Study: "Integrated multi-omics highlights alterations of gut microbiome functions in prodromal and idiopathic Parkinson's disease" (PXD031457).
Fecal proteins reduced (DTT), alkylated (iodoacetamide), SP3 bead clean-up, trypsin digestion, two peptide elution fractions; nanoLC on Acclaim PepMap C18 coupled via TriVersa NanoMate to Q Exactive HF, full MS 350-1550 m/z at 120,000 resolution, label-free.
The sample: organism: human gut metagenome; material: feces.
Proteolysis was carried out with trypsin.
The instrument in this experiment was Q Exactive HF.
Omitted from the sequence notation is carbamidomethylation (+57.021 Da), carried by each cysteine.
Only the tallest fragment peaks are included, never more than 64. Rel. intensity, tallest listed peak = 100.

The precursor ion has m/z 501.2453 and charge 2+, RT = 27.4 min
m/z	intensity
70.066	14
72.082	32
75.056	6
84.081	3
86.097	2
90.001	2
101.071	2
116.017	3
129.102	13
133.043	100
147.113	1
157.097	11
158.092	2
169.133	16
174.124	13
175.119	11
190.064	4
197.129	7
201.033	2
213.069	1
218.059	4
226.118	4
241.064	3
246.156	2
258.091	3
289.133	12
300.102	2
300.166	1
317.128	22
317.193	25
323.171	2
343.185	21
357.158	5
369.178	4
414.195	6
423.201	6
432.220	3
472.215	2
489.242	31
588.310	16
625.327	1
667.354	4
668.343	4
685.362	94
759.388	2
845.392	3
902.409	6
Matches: {"VGCPVGDAAR": "very high"}
PTMs: only the fixed ones
Chemical formula: C40H68N14O14S
Monoisotopic mass: 1000.4760 Da
Precursor mass error: +0.0 ppm
Backbone bonds with an ion: 9 of 9
Measured neutral mass: 1000.476 Da
Order not shown by the fragments: none
Assigned peaks: 175.119: y1, 246.156: y2, 317.193: y3, 432.220: y4, 489.242: y5, 588.310: y6, 685.362: y7, 343.185: y7 2+, 845.392: y8, 423.201: y8 2+, 902.409: y9, 157.097: b2, 317.128: b3, 158.092: y1-NH3, 300.166: y3-NH3, 472.215: y5-NH3, 667.354: y7-H2O, 668.343: y7-NH3, 129.102: a2, 289.133: a3, 169.133: PV-CO internal, 190.064: GC-CO internal, 197.129: PV internal, 218.059: GC internal, 258.091: CP internal, 357.158: CPV internal, 369.178: PVGD internal, 70.066: Imm-P, 72.082: Imm-V, 133.043: Imm-C(cam)